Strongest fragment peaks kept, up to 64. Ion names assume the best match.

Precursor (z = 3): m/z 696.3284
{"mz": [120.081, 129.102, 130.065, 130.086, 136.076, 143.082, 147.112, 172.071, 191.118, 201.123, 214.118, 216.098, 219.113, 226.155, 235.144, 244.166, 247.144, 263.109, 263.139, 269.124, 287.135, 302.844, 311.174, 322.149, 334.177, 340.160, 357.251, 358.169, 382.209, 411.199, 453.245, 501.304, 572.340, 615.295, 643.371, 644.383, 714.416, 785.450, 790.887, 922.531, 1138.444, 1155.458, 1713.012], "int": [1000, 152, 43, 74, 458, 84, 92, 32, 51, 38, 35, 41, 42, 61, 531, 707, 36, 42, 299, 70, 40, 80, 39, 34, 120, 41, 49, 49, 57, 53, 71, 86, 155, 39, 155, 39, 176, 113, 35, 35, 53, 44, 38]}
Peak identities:
| m/z | ion |
|---|---|
| 147.112 | y1 |
| 244.166 | y2 |
| 357.251 | y3 |
| 501.304 | y5 |
| 572.340 | y6 |
| 714.416 | y8 |
| 785.450 | y9 |
| 263.139 | b2 |
| 334.177 | b3 |
| 1155.458 | b11 |
| 129.102 | y1-H2O |
| 130.086 | y1-NH3 |
| 226.155 | y2-H2O |
| 1138.444 | b11-NH3 |
| 235.144 | a2 |
| 143.082 | AA internal |
| 172.071 | NG internal |
| 191.118 | AF-CO internal |
| 201.123 | SI internal |
| 214.118 | AAA internal |
| 216.098 | TN internal |
| 219.113 | AF internal |
| 287.135 | AAGS internal |
| 120.081 | imm F |
| 136.076 | imm Y |
Best hit: YVAFDDDTNGGFAAAAGSIPK
How sure: 99%
Modifications: none | Error: -0.5 ppm | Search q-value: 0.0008

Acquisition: Recorded for this sample: material: conidial surface peptides (trypsin shaving); medium: potato dextrose agar. Protease: trypsin. Spectra from Q Exactive HF.